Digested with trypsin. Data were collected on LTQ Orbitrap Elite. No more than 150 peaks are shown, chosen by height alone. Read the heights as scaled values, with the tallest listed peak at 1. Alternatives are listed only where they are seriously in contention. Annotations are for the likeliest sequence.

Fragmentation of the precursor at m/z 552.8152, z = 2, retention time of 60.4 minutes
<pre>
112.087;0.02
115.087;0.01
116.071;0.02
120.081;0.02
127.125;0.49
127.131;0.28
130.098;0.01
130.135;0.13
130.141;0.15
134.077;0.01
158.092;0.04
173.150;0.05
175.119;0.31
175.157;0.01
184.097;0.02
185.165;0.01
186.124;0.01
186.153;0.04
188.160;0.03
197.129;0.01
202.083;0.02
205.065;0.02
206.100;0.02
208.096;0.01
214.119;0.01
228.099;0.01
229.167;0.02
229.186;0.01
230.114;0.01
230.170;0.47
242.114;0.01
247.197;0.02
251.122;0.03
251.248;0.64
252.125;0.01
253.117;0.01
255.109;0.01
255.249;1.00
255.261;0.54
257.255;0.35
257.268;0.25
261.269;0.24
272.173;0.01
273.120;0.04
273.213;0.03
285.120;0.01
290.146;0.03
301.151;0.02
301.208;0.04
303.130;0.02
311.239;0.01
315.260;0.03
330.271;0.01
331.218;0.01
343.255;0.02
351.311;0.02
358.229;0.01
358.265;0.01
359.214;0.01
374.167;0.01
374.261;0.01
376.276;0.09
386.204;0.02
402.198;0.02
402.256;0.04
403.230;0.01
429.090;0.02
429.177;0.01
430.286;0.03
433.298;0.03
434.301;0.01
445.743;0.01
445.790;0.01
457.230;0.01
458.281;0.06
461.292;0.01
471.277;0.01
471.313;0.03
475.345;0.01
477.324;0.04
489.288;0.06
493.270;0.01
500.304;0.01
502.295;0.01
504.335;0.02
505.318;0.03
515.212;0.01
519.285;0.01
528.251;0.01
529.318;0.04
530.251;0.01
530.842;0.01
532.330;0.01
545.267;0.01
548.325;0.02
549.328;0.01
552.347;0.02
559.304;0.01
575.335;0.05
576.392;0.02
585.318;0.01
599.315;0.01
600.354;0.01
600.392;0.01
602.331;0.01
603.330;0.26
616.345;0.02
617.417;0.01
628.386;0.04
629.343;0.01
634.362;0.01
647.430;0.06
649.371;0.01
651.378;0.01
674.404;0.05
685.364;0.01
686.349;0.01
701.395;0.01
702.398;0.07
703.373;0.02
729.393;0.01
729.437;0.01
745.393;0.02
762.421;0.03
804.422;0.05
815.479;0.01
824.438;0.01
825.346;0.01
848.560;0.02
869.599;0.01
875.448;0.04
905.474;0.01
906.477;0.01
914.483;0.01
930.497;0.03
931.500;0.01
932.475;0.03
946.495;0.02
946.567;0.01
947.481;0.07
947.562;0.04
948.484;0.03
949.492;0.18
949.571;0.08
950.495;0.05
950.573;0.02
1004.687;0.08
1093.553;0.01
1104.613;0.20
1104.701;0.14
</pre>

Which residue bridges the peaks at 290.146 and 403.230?
The residue matching the gap of 113.084 is leucine or isoleucine (L/I), residue mass 113.084.

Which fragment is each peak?
175.12 -> y1, 290.15 -> y2, 403.23 -> y3, 502.30 -> y4, 616.35 -> y5, 703.37 -> y6, 804.42 -> y7, 301.21 -> b1, 402.26 -> b2, 489.29 -> b3, 603.33 -> b4, 702.40 -> b5, 815.48 -> b6, 158.09 -> y1-NH3, 273.12 -> y2-NH3, 386.20 -> y3-NH3, 599.32 -> y5-NH3, 686.35 -> y6-NH3, 471.28 -> b3-H2O, 585.32 -> b4-H2O, 273.21 -> a1, 374.26 -> a2, 461.29 -> a3, 575.34 -> a4, 674.40 -> a5, 112.09 -> imm(R-NH3), 230.17 -> whole tag, 127.13 -> tag reporter, 127.13 -> tag reporter, 130.14 -> tag reporter, 130.14 -> tag reporter

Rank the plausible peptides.
(tmt)-ATSNVLDR
Confidence: firm

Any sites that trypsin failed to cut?
None were missed.

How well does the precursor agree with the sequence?
Referenced to the computed m/z of 552.8142, the error is +1.9 ppm.

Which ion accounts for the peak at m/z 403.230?
The ion at m/z 403.230 is y3, corresponding to the last 3 residues (LDR), charge 1+.